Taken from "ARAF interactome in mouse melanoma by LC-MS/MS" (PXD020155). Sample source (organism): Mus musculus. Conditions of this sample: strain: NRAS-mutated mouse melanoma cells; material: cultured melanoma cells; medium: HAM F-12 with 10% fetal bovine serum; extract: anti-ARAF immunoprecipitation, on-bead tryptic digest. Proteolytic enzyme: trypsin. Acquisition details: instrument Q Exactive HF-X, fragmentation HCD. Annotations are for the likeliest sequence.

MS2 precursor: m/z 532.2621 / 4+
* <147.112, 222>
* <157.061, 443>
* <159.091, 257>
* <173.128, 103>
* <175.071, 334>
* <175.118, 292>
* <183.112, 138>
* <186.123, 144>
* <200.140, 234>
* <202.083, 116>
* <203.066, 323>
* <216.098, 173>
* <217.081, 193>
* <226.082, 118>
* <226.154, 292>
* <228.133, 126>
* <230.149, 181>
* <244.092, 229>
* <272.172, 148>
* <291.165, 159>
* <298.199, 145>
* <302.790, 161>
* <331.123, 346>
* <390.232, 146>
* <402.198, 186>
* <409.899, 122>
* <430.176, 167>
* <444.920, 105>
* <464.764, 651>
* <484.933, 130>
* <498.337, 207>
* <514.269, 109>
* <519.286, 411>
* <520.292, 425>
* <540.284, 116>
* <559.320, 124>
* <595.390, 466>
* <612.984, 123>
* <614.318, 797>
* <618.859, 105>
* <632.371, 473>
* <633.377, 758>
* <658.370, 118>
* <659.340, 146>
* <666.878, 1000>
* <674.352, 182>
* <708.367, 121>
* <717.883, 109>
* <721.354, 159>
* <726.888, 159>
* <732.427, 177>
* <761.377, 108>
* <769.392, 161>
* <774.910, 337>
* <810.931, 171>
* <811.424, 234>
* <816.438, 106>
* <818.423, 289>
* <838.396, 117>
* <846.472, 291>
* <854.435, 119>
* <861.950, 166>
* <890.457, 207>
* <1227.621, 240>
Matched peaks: 175.071 = a2, 175.118 = y1, 202.083 = SGG internal, 203.066 = b2, 298.199 = y5(2+), 444.920 = y11(3+), 498.337 = y4, 595.390 = y5, 612.984 = y17(3+), 658.370 = y11-17(2+), 666.878 = y11(2+), 774.910 = y13(2+), 818.423 = y14(2+), 861.950 = y15(2+), 890.457 = y16(2+)
Best hit: SDSGGSSSEPFERHAPPLLR
Confidence in the match: almost certain, 99%
Theoretical neutral mass: 2125.0188 Da | Precursor mass error: +0.2 ppm | Cleavages seen: 10 of 19 | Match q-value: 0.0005 | Source protein: Protein PRRC2A (Prrc2a, Q7TSC1) | Neutral mass: 2125.019 Da